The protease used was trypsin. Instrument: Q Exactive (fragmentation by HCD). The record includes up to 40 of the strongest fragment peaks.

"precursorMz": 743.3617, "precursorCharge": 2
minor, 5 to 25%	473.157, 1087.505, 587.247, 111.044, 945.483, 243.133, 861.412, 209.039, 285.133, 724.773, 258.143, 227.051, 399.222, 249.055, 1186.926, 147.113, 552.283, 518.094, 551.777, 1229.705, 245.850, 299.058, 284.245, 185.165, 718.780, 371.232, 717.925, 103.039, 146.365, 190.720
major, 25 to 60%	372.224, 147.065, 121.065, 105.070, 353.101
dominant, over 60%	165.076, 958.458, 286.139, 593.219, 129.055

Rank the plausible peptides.
ADVIEPSWTDPQK
Probability: 99%
Close rivals: none close

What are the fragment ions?
147.113 → y1+
258.143 → a3+
286.139 → b3+
371.232 → a4+
372.224 → y3+
399.222 → b4+
587.247 → PSWTD internal
861.412 → y7+
958.458 → y8+
1087.505 → y9+